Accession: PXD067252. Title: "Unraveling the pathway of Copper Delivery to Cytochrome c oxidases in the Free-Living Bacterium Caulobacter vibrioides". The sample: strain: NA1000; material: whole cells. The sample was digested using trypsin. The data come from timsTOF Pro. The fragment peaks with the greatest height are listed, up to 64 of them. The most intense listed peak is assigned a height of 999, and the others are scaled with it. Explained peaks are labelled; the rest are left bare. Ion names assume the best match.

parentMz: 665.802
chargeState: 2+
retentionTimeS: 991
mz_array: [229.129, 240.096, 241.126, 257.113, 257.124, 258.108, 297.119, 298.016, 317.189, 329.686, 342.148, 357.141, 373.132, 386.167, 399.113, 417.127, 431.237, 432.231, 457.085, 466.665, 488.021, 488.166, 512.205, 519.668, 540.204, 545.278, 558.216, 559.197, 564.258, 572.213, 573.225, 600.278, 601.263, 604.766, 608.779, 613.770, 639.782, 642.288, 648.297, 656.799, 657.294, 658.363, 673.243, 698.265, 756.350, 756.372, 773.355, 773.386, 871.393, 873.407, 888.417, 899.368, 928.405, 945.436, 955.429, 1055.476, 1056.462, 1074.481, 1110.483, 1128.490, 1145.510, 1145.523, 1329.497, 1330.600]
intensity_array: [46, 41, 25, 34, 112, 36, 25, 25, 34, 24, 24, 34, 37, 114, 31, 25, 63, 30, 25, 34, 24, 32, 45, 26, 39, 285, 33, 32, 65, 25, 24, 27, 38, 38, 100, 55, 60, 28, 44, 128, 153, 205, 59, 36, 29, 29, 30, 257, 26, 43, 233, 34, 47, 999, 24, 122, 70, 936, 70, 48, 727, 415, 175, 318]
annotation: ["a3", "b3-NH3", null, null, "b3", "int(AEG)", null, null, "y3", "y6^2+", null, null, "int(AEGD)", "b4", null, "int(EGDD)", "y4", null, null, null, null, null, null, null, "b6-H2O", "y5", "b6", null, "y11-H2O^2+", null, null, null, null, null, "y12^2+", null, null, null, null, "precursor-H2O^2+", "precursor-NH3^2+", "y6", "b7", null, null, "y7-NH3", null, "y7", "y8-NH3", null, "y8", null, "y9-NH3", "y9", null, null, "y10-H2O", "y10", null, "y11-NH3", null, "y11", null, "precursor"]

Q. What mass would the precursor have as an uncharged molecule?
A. (m/z − 1.00728) × 2 = 1329.589 Da.

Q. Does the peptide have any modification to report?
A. None to report.

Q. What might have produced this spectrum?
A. NAAEGDDLNNAAR - very high

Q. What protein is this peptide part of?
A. L-lysine 6-oxidase (CCNA_00591, A0A0H3C436), residues 154 to 166.

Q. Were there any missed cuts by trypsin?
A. Missed sites: 0.

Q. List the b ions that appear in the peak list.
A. b3, b4, b6 and b7.